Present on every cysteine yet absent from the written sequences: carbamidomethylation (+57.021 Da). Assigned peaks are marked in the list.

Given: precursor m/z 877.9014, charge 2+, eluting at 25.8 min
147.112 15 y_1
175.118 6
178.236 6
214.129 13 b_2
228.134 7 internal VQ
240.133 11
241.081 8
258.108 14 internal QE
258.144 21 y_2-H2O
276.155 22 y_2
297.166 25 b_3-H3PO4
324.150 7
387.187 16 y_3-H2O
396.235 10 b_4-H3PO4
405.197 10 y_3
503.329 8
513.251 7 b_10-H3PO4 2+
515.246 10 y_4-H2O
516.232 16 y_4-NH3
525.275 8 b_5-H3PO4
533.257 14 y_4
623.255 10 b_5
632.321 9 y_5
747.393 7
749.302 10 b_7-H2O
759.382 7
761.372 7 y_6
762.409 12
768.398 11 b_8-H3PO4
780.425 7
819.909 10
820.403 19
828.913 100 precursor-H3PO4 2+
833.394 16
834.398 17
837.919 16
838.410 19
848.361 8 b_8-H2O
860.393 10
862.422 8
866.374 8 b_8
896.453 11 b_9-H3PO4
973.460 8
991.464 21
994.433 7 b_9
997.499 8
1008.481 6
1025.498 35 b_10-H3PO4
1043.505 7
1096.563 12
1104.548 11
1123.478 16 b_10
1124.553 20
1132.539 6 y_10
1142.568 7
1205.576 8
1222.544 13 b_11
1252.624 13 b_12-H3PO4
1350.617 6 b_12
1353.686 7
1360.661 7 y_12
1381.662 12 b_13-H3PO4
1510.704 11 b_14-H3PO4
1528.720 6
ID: RGT[Phospho]VEGSVQEVQEEK (0.99)
PTMs: phosphorylation on T3 | Elemental formula: C68H116N21O31P | Monoisotopic mass: 1753.7884 Da | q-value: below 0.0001 | Source protein: PHD finger protein 24 (Phf24, Q80TL4) | Protein positions: 45-59 | Precursor neutral mass: 1753.788 Da | Order taken from the database: R1-G2, V4-E5, G6-V8

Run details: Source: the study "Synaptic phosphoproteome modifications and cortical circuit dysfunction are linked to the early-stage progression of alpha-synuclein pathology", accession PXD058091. organism=Mus musculus. Sample conditions: strain: C57; material: sensorimotor cortex homogenate; treatment: alpha-synuclein preformed fibrils; time: 3 months post-injection; extract: phosphopeptide enrichment (PolyMAC). Enzyme used for proteolysis: trypsin. The mass spectrometer used was Orbitrap Fusion Lumos, with HCD as the fragmentation method.